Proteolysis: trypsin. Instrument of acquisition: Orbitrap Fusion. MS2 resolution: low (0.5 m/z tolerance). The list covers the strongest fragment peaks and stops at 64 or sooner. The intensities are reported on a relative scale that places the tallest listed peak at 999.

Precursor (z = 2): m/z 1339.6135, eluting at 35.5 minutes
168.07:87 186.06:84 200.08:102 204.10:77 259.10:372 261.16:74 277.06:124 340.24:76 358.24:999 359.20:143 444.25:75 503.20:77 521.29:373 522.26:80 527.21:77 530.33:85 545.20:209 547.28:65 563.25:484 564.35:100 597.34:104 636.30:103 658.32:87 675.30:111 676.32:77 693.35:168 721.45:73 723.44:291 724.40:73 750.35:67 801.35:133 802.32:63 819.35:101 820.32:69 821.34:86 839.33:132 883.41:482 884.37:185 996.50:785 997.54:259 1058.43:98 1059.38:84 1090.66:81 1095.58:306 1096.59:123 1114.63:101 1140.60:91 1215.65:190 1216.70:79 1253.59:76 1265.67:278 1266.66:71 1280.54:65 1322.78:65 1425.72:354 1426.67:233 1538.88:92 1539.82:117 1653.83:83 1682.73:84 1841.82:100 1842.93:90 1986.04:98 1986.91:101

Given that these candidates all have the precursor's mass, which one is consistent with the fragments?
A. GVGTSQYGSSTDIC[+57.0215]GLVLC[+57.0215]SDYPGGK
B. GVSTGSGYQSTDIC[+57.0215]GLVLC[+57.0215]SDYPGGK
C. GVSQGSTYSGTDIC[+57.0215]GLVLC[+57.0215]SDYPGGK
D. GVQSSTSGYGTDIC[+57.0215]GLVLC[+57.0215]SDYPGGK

A = GVGTSQYGSSTDIC[+57.0215]GLVLC[+57.0215]SDYPGGK. Ion matches (b and y): 21 for A, 17 for B, 16 for C and 16 for D.

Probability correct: 99%
Peak labels:
- a3 or y2-H2O, 186.06
- y2, 204.10
- y3, 261.16
- y4-H2O, 340.24
- y4, 358.24
- y4 isotope, 359.20
- y5-H2O, 503.20
- y5, 521.29
- y5 isotope, 522.26
- b6, 530.33
- y6, 636.30
- b7-H2O, 675.30
- b7, 693.35
- y7, 723.44
- y7 isotope, 724.40
- b8, 750.35
- b9-H2O, 819.35
- y8, 883.41
- y8 isotope, 884.37
- y9, 996.50
- y10, 1095.58
- y10 isotope, 1096.59
- b12, 1140.60
- b13, 1253.59
- y12, 1265.67
- y12 isotope, 1266.66
- y13, 1425.72
- y13 isotope, 1426.67
- y14, 1538.88
- y15, 1653.83
- b17, 1682.73
- y17, 1841.82
- y17 isotope, 1842.93
- y19, 1986.04
- y19 isotope, 1986.91